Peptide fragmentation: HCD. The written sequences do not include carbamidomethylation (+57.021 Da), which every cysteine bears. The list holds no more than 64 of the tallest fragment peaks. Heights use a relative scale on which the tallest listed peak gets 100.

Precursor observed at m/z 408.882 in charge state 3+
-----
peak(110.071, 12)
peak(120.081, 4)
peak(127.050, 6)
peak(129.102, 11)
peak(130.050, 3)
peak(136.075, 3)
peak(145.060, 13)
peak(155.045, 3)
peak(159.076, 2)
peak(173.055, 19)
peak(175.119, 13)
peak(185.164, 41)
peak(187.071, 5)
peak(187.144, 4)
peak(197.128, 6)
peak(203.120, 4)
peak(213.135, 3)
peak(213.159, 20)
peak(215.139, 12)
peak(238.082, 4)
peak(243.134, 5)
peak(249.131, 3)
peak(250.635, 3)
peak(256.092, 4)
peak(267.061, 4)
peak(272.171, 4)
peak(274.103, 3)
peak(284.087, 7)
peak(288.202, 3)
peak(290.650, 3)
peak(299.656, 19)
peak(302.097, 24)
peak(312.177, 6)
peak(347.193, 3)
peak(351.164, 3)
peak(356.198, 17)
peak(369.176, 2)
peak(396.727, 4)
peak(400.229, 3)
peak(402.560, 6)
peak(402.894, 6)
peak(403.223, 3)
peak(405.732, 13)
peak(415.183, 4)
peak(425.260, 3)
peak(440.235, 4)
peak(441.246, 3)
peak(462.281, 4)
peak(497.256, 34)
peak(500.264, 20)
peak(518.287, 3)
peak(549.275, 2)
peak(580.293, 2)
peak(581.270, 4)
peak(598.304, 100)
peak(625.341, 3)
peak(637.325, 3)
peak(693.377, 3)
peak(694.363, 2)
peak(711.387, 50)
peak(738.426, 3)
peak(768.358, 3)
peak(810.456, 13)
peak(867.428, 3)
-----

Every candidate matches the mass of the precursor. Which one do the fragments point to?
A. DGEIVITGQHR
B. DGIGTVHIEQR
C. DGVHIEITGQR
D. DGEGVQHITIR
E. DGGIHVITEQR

A: DGEIVITGQHR. b and y ions matched: 14 for A, 2 for B, 2 for C, 5 for D and 2 for E.

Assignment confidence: firm
Assignments: 110.071 = Imm-H; 145.060 = a2; 155.045 = b2-H2O; 159.076 = int(TG); 173.055 = b2; 175.119 = y1; 185.164 = int(IV-CO); 187.071 = int(GE); 187.144 = int(IT-CO); 197.128 = int(IT-H2O); 213.159 = int(IV); 215.139 = int(IT); 243.134 = int(EI); 249.131 = y4++; 274.103 = a3; 284.087 = b3-H2O; 290.650 = y5-H2O++; 299.656 = y5++; 302.097 = b3; 312.177 = y2; 347.193 = y6-H2O++; 356.198 = y6++; 396.727 = y7-H2O++; 405.732 = y7++; 415.183 = b4; 440.235 = y3; 497.256 = y4; 518.287 = y9-NH3++; 580.293 = y5-H2O; 598.304 = y5; 693.377 = y6-H2O; 694.363 = y6-NH3; 711.387 = y6; 810.456 = y7